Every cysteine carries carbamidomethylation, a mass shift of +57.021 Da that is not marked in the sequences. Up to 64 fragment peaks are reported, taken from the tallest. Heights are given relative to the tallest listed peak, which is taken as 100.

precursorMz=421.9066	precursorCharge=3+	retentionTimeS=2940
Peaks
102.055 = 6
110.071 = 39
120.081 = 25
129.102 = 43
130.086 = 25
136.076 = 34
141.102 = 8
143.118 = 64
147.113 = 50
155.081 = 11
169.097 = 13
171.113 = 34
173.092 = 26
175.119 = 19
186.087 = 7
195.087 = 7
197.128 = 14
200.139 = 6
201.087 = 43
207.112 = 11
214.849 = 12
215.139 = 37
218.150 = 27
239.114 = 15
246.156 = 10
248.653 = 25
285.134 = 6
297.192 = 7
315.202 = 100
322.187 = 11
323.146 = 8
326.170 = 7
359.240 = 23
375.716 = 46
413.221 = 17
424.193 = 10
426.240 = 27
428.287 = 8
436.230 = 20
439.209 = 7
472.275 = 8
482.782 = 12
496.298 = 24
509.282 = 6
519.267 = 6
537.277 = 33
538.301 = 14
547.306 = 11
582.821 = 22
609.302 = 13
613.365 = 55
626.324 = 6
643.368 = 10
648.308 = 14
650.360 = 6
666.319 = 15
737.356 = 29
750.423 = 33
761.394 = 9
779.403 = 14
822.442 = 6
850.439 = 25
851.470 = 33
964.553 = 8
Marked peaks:
| m/z | ion |
|---|---|
| 147.113 | y1 |
| 218.150 | y2 |
| 315.202 | y3 |
| 428.287 | y4 |
| 613.365 | y6 |
| 750.423 | y7 |
| 375.716 | y7^2+ |
| 851.470 | y8 |
| 426.240 | y8^2+ |
| 964.553 | y9 |
| 482.782 | y9^2+ |
| 322.187 | y9^3+ |
| 547.306 | y10^2+ |
| 582.821 | y11^2+ |
| 171.113 | b2 |
| 129.102 | y1-18 |
| 130.086 | y1-17 |
| 200.139 | y2-18 |
| 297.192 | y3-18 |
| 538.301 | y10-18^2+ |
| 143.118 | a2 |
| 141.102 | internal PA-28 |
| 169.097 | internal PA |
| 173.092 | internal AE-28 |
| 186.087 | internal GQ |
| 195.087 | internal HG |
| 197.128 | internal IT-18 |
| 201.087 | internal AE |
| 215.139 | internal IT |
| 239.114 | internal TH |
| 323.146 | internal HGQ |
| 424.193 | internal THGQ |
| 436.230 | internal HGQI |
| 102.055 | imm(E) |
| 110.071 | imm(H) |
Match: VAEITHGQIPAK (confidence 0.99)
Formula: C56H94N16O17 | Calculated monoisotopic mass: 1262.6983 Da | Explained intensity: 67% | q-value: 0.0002 | Observed mass: 1262.698 Da

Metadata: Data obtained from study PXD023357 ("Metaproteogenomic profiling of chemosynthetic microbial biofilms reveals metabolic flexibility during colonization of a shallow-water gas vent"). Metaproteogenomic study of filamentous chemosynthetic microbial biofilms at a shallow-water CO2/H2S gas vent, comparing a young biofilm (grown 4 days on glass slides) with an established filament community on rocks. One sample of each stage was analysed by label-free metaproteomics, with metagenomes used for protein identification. Digestion enzyme: trypsin.